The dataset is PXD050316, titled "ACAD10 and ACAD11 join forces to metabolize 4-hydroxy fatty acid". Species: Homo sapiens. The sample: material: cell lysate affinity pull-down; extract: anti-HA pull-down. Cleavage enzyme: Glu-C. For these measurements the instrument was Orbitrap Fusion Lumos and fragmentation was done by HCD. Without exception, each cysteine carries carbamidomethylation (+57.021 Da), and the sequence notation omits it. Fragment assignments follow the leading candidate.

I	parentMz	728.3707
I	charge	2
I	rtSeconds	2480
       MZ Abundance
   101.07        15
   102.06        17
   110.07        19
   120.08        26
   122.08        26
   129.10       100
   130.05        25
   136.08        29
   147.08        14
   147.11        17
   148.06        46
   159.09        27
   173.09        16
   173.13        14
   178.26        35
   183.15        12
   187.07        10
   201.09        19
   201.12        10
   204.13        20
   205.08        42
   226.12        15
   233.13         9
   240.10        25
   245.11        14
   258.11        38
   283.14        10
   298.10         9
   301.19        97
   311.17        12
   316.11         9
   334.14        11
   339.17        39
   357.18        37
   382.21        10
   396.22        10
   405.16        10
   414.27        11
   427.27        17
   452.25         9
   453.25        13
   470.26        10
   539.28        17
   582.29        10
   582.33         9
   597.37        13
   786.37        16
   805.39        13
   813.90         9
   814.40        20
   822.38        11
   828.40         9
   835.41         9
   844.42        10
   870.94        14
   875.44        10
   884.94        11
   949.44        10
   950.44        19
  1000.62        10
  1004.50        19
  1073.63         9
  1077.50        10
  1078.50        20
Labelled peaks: 148.06 = y1, 205.08 = y2, 405.16 = y4, 786.37 = y8, 258.11 = b2, 357.18 = b3, 470.26 = b4, 130.05 = y1-H2O, 187.07 = y2-H2O, 316.11 = y3-H2O, 240.10 = b2-H2O, 339.17 = b3-H2O, 452.25 = b4-H2O, 539.28 = b5-H2O, 102.06 = a1, 283.14 = internal GPQ, 382.21 = internal GPQV, 396.22 = internal LGPQ, 582.29 = internal PQVAEG, 101.07 = immonium Q
What it could be:
1) EQVISLGPQVAEGE (confident)
Mods: none; Chemical formula: C62H102N16O24; Calculated monoisotopic mass: 1454.7253 Da; Error: +1.1 ppm; Explained intensity: 33%; Cleavages seen: 7 of 13; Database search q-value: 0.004; Taxon: Homo sapiens